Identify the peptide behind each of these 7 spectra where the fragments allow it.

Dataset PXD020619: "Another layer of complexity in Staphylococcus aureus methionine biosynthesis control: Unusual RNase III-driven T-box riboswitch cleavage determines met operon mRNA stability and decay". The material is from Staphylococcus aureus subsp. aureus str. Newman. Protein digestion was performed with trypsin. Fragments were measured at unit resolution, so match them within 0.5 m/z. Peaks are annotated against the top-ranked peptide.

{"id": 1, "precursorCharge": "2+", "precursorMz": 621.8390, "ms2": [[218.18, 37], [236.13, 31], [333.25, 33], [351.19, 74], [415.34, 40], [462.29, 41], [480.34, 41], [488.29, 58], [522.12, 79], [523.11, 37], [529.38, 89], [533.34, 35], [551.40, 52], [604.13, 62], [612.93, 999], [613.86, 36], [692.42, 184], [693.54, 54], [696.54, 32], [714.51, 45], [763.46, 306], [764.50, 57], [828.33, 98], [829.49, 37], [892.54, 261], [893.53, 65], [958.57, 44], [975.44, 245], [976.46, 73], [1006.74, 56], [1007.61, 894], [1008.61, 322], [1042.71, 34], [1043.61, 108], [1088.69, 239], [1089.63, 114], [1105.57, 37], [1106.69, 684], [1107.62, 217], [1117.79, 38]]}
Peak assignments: 415.34 (y3), 529.38 (y4), 692.42 (y5), 763.46 (y6), 892.54 (y7), 1007.61 (y8), 1106.69 (y9), 236.13 (b2), 351.19 (b3), 480.34 (b4), 551.40 (b5), 714.51 (b6), 828.33 (b7), 975.44 (b8), 1088.69 (b9), 218.18 (b2-H2O), 333.25 (b3-H2O), 462.29 (b4-H2O), 533.34 (b5-H2O), 696.54 (b6-H2O), 958.57 (b8-NH3), 612.93 (prec-H2O++), 693.54 (y5 isotope), 764.50 (y6 isotope), 829.49 (b7 isotope), 893.53 (y7 isotope), 976.46 (b8 isotope), 1008.61 (y8 isotope), 1089.63 (b9 isotope), 1107.62 (y9 isotope)
Candidates:
1) K(+8.01)VDEAYNFLK(+8.01) (prob. 99%)
Mods: a heavy SILAC label on K1 and a heavy SILAC label on K10; Calculated monoisotopic mass: 1241.6627 Da; Precursor neutral mass: 1241.663 Da

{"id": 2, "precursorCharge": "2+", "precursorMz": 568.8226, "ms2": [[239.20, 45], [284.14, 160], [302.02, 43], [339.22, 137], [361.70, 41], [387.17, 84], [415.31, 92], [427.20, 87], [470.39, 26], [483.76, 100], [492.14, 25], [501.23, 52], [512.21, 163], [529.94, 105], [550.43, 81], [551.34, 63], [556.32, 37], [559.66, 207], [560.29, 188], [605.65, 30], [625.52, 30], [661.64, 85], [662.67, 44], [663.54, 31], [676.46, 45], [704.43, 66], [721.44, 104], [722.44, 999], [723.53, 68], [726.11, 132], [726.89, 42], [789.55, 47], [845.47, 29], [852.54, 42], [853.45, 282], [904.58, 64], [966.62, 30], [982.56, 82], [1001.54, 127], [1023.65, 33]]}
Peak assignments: 722.44 (y6), 361.70 (y6++), 853.45 (y7), 427.20 (y7++), 966.62 (y8), 483.76 (y8++), 1023.65 (y9), 284.14 (b3), 415.31 (b4), 512.21 (b5), 845.47 (b8), 982.56 (b9), 550.43 (y4-H2O), 387.17 (a4 or y3-H2O), 559.66 (prec-H2O++), 723.53 (y6 isotope)
Candidates:
1) IGIMPGYIHK(+8.01) (prob. 99%)
Mods: a heavy SILAC label on K10; Calculated monoisotopic mass: 1135.6303 Da; Precursor neutral mass: 1135.631 Da

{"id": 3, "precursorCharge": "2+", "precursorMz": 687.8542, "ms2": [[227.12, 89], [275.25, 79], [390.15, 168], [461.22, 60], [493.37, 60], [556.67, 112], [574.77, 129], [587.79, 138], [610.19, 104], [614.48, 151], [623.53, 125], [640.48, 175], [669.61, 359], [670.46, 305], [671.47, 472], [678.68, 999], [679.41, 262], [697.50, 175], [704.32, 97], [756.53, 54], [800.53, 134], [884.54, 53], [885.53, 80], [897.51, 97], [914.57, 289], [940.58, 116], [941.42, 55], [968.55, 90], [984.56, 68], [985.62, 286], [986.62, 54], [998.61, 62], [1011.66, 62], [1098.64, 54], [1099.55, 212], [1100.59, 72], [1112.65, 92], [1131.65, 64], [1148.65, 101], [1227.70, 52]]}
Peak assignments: 614.48 (y5), 671.47 (y6), 800.53 (y7), 914.57 (y8), 985.62 (y9), 493.37 (y9++), 1148.65 (y10), 574.77 (y10++), 227.12 (b2), 390.15 (b3), 461.22 (b4), 704.32 (b6), 897.51 (y8-NH3), 968.55 (y9-NH3), 1131.65 (y10-NH3), 678.68 (prec-H2O++), 986.62 (y9 isotope)
Candidates:
1) (+26.02)-EAYANEGPTLKR (prob. 85%)
Mods: an acetaldehyde adduct on the N-terminus; Calculated monoisotopic mass: 1373.6939 Da; Precursor neutral mass: 1373.694 Da

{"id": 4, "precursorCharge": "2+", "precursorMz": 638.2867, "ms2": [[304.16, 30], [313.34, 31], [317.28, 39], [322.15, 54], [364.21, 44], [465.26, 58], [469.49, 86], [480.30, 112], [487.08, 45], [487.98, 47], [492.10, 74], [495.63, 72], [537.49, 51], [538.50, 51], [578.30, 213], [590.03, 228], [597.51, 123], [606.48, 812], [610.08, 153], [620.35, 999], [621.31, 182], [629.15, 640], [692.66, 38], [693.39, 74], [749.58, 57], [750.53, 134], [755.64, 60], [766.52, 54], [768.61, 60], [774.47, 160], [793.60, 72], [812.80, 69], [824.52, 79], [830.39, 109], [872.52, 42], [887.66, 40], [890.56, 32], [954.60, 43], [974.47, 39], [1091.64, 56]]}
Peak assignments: 322.15 (y2), 469.49 (y3), 606.48 (y4), 693.39 (y5), 750.53 (y6), 887.66 (y7), 974.47 (y8), 487.98 (y8++), 610.08 (y10++), 954.60 (b9), 1091.64 (b10), 629.15 (prec-H2O++)
Candidates:
1) GPM(+15.99)SHGSHFHR(+10.01) (prob. 99%)
Mods: oxidation on M3 and a heavy SILAC label on R11; Calculated monoisotopic mass: 1274.5602 Da; Precursor neutral mass: 1274.559 Da

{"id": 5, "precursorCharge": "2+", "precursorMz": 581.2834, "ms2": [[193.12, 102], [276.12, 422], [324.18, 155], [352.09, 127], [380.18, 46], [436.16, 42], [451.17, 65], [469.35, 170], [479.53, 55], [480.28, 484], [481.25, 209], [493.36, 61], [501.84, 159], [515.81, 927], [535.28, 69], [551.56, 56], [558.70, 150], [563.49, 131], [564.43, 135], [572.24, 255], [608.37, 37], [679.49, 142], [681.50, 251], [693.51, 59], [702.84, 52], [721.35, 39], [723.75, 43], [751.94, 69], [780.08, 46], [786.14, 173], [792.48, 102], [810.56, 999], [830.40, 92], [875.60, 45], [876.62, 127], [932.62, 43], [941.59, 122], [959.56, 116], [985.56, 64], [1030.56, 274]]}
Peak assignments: 469.35 (y4), 681.50 (y6), 810.56 (y7), 941.59 (y8), 352.09 (b2), 481.25 (b3), 693.51 (b5), 830.40 (b6), 959.56 (b7), 480.28 (b7++), 1030.56 (b8), 515.81 (b8++), 564.43 (y5-H2O), 792.48 (y7-H2O), 193.12 (a1), 324.18 (a2), 572.24 (prec-H2O++)
Candidates:
1) (+57.02)-YMEVIHEAI (prob. 70%)
Precursor neutral mass: 1160.552 Da

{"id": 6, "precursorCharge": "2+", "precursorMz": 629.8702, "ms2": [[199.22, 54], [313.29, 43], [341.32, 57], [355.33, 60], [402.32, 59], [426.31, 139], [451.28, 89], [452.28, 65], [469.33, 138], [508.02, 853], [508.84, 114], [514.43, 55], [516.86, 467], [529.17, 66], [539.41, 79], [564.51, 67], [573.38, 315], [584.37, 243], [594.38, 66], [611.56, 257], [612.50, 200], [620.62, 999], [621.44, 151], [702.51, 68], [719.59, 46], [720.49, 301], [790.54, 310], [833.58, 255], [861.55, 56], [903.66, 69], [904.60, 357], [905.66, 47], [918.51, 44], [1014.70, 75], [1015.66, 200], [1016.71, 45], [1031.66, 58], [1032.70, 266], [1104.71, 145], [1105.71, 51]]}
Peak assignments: 341.32 (y3), 469.33 (y4), 584.37 (y5), 720.49 (y6), 833.58 (y7), 904.60 (y8), 1032.70 (y9), 516.86 (y9++), 573.38 (y10++), 355.33 (b3), 426.31 (b4), 539.41 (b5), 790.54 (b7), 918.51 (b8), 1104.71 (b10), 451.28 (y4-H2O), 702.51 (y6-H2O), 1014.70 (y9-H2O), 1015.66 (y9-NH3), 508.02 (y9-H2O++), 564.51 (y10-H2O++), 199.22 (a2), 620.62 (prec-H2O++), 905.66 (y8 isotope), 1016.71 (y9-NH3 isotope), 1105.71 (b10 isotope)
Candidates:
1) IIQALK(+8.01)DQADK(+8.01) (prob. 99%)
Mods: a heavy SILAC label on K6 and a heavy SILAC label on K11; Calculated monoisotopic mass: 1257.7263 Da; Precursor neutral mass: 1257.726 Da

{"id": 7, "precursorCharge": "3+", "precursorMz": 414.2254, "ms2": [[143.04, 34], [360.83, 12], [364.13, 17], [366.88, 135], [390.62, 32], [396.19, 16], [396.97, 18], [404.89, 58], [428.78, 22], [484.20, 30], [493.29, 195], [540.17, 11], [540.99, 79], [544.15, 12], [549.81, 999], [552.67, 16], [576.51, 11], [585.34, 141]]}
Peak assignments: 428.78 (y7++), 493.29 (y8++), 549.81 (y9++), 366.88 (y9+++), 390.62 (y10+++), 143.04 (b2), 484.20 (y8-H2O++), 540.99 (y9-H2O++), 585.34 (b6 or y10++)
Candidates:
1) AAIEEAHK(+8.01)NNK(+8.01) (prob. 99%)
Mods: a heavy SILAC label on K8 and a heavy SILAC label on K11; Calculated monoisotopic mass: 1239.6542 Da; Precursor neutral mass: 1239.654 Da